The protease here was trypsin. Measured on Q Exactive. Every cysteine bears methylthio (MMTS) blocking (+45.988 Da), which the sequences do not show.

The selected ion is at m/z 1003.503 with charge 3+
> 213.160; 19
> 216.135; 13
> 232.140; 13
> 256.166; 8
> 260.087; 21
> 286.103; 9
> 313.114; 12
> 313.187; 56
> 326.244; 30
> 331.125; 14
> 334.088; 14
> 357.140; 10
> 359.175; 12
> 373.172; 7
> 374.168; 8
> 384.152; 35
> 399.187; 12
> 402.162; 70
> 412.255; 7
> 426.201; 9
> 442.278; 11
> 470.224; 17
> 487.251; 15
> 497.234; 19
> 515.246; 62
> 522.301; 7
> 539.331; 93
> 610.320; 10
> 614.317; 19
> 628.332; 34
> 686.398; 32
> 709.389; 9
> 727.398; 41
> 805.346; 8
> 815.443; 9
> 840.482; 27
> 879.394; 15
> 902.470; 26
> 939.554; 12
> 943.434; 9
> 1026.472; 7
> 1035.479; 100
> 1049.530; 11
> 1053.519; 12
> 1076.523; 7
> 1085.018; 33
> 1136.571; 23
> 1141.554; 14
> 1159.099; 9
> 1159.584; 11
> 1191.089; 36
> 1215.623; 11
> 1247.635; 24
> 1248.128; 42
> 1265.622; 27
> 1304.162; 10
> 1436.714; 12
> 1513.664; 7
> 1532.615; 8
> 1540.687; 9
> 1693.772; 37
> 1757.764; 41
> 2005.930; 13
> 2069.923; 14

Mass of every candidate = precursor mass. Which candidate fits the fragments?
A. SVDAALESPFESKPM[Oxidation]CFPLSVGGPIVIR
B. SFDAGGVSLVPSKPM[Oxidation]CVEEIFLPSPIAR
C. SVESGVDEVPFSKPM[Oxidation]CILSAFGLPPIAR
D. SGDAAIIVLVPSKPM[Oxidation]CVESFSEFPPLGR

Best fit: D

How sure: 99%
Peaks accounted for: int IV = 213.160, int SK = 216.135, y2 = 232.140, int AAI = 256.166, b3 = 260.087, b4-H2O = 313.114, int PSK = 313.187, int IIV = 326.244, b4 = 331.125, a5 = 374.168, b5-H2O = 384.152, b5 = 402.162, int VPSK = 412.255, y4 = 442.278, a6 = 487.251, b6-H2O = 497.234, b6 = 515.246, y5-NH3 = 522.301, y5 = 539.331, b7-H2O = 610.320, b7 = 628.332, y6 = 686.398, b8-H2O = 709.389, b8 = 727.398, y7 = 815.443, b9 = 840.482, y15^2 = 879.394, y8 = 902.470, b10 = 939.554, y16^2 = 943.434, y18-H2O^2 = 1026.472, y18^2 = 1035.479, y9 = 1049.530, y19^2 = 1085.018, y10 = 1136.571, y20^2 = 1141.554, y21^2 = 1191.089, y22^2 = 1247.635, y22^2 M+1 = 1248.128, y11 = 1265.622, y23^2 = 1304.162, y13 = 1513.664, y15-CH4SO = 1693.772, y15 = 1757.764, y18 = 2069.923